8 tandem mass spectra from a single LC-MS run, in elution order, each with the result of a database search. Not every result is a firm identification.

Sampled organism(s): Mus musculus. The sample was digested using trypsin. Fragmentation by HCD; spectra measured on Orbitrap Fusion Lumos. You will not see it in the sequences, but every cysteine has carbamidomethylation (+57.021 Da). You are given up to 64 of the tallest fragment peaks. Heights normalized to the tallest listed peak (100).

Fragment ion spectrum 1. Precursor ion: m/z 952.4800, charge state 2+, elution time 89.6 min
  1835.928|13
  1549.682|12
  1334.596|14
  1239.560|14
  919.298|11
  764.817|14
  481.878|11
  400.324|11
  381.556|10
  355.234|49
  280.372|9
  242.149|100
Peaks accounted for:
- y11, 1334.596
- b2 +IQ, 242.149
- b3 +I, 355.234
Ranked matches:
1. IQILTSEVEEEEQEVK with an M+1 precursor (prob. 0.60)
2. something unlisted (prob. 0.40)

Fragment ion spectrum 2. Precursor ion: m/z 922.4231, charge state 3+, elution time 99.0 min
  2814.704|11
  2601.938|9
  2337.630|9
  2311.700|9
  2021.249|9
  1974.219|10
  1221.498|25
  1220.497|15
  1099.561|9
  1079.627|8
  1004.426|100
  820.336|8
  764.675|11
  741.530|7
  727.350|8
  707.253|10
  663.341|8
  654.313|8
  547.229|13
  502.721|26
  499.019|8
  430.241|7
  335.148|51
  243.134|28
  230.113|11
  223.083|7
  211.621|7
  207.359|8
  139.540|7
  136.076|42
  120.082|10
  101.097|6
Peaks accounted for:
- y2 +CR, 335.148
- y4 +PD, 547.229
- y5 +C, 707.253
- y6 +L, 820.336
- y8 +PS, 1004.426
- y8^2, 502.721
- y10 +SE, 1220.497
- b2 +IE, 243.134
- b7, 727.350
- internal-QT, 230.113
- Y immonium, 136.076
- y10 M+1, 1221.498
Ranked matches:
1. IEVGDVNPSQTQYISEPSLCPDCR with an M+1 precursor (prob. 0.90)

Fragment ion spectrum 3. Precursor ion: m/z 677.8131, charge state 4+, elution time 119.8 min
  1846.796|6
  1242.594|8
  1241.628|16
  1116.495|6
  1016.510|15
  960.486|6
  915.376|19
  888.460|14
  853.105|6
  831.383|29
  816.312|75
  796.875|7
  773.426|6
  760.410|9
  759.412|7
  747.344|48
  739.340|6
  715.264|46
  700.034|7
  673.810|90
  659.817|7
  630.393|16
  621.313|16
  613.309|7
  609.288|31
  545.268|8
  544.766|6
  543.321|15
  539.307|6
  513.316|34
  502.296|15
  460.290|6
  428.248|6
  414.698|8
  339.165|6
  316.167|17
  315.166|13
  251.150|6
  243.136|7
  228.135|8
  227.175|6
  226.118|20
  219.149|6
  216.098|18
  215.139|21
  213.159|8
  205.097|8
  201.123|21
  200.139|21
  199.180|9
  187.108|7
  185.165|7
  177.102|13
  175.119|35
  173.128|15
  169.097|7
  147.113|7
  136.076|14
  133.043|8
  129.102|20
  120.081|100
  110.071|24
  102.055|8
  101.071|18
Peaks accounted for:
- y1 +R, 175.119
- y5, 715.264
- y6 +T, 816.312
- y7 +V, 915.376
- b2 +HL, 251.150
- b9^2, 544.766
- b10^2 +E, 609.288
- b11^2 +E, 673.810
- b12^2 +F, 747.344
- b13^2 +V, 796.875
- b7-18^2, 414.698
- b14-18^2, 831.383
- internal-VS-18, 169.097
- internal-SL-28, 173.128
- internal-LV-28, 185.165
- internal-VS, 187.108
- internal-SL, 201.123
- internal-LV, 213.159
- internal-IE-28, 215.139
- internal-IE, 243.136
- E immonium, 102.055
- H immonium, 110.071
- F immonium, 120.081
- C(cam) immonium, 133.043
- Y immonium, 136.076
- b9^2 M+1, 545.268
Ranked matches:
1. HLWNHSAIEEEFVSLVTGCCYR with an M+1 precursor (prob. 0.90)

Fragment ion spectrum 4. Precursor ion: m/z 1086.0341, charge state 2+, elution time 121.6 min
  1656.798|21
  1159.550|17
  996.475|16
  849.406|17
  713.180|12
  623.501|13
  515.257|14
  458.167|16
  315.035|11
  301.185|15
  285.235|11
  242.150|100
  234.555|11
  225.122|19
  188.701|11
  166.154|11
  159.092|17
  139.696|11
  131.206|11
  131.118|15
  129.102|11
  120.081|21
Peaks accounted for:
- y3 +PGK, 301.185
- y8, 849.406
- y9 +F, 996.475
- b2 +LQ, 242.150
- b4 +WS, 515.257
- y1-18, 129.102
- b2-17, 225.122
- F immonium, 120.081
- W immonium, 159.092
Ranked matches:
1. LQWSPTNLAYFSLSTCPGK with an M+1 precursor (prob. 0.85)
2. something unlisted (prob. 0.15)

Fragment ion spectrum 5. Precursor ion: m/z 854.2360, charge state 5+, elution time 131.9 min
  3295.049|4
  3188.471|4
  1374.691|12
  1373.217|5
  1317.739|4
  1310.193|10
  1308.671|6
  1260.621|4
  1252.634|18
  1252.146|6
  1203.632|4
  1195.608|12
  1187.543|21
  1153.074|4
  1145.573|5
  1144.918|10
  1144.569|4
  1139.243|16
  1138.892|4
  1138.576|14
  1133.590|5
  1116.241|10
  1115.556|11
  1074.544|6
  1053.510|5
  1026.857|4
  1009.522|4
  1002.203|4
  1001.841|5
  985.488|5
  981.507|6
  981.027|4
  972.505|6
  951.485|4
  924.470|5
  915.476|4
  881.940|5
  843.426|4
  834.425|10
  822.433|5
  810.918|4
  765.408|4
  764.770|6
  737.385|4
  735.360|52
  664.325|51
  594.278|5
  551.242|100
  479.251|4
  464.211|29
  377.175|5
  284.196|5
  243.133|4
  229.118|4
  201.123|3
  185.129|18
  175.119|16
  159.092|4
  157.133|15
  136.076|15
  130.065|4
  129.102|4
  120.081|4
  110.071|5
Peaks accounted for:
- y1 +R, 175.119
- y3 +SD, 377.175
- y4 +S, 464.211
- y5 +S, 551.242
- y6 +L, 664.325
- y7 +A, 735.360
- y8 +V, 834.425
- y16^2, 881.940
- y20^2, 1153.074
- y27^3, 1026.857
- b2 +LA, 185.129
- b3 +V, 284.196
- b7, 765.408
- b8 +G, 822.433
- b9 +Y, 985.488
- b11 +SD, 1187.543
- b11^2, 594.278
- b17^2, 924.470
- b18^2 +L, 981.027
- b21^2 +WQD, 1195.608
- b22^2 +I, 1252.146
- b23^2 +I, 1308.671
- b24^2 +E, 1373.217
- b29^3, 1115.556
- b30^3 +S, 1144.569
- b17-18^2, 915.476
- a2, 157.133
- internal-LS, 201.123
- internal-DI, 229.118
- internal-IE, 243.133
- H immonium, 110.071
- Y immonium, 136.076
- W immonium, 159.092
Ranked matches:
1. LAVIHCAGYSDPILVHTLWQDIIEKELNDSVALSSSDR with an M+2 precursor (prob. 0.95)

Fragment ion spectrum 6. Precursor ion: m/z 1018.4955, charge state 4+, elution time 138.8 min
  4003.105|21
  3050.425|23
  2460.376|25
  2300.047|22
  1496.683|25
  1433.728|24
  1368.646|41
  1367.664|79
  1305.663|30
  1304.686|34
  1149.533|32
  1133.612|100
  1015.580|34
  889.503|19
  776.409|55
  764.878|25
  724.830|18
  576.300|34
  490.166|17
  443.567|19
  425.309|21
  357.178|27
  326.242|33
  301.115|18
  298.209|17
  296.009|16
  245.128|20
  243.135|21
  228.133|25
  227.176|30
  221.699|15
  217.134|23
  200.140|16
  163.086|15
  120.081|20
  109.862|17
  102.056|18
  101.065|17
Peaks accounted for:
- y5, 576.300
- y7 +TV, 776.409
- y8 +L, 889.503
- y10 +PF, 1133.612
- y12 +GN, 1304.686
- y13 +E, 1433.728
- b4, 490.166
- internal-EGN, 301.115
- E immonium, 102.056
- F immonium, 120.081
Ranked matches:
1. CTNNQLGDVTALHQFPELEELN[Deamidated]LEGNPFLTVSDNLK (prob. 0.15)
2. CTNNQLGDVTALHQ[Deamidated]FPELEELNLEGNPFLTVSDNLK (prob. 0.10)
3. CTNNQLGDVTALHQFPELEELNLEGNPFLTVSDNLK with an M+1 precursor (prob. 0.10)
4. CTNN[Deamidated]QLGDVTALHQFPELEELNLEGNPFLTVSDNLK (prob. 0.10)
5. something unlisted (prob. 0.55)
The 1 Da shift has two readings: isotope or deamidation.

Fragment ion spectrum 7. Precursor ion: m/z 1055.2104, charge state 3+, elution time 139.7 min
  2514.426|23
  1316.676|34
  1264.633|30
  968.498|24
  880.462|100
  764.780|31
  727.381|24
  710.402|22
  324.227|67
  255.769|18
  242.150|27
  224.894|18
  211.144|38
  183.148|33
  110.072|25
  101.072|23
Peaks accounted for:
- y13, 1316.676
- y14^2 +H, 727.381
- b2 +LP, 211.144
- b3 +I, 324.227
- a2, 183.148
- internal-AVA, 242.150
- Q immonium, 101.072
- H immonium, 110.072
Ranked matches:
1. LPILAEEQAIMEAVAEHPIVIVCGETGSGK with an M+2 precursor (prob. 0.60)
2. something unlisted (prob. 0.40)

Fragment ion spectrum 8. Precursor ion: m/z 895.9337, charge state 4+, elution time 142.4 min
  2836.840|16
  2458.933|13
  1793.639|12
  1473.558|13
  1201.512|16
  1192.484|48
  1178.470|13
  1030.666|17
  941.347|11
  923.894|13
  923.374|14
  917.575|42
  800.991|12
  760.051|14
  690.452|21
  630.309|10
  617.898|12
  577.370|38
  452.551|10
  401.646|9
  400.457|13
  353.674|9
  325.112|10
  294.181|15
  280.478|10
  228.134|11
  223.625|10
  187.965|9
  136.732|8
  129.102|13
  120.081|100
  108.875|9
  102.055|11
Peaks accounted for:
- y2 +FK, 294.181
- y5 +GLI, 577.370
- y6 +L, 690.452
- y8 +NL, 917.575
- y9 +L, 1030.666
- b21^3, 800.991
- y1-18, 129.102
- b21-17^2, 1192.484
- a1, 102.055
- internal-LN, 228.134
- F immonium, 120.081
Ranked matches:
1. EATSHFQESEPFSHTEPEENSFLNLLGLIFK with an M+3 precursor (prob. 0.50)
2. something unlisted (prob. 0.50)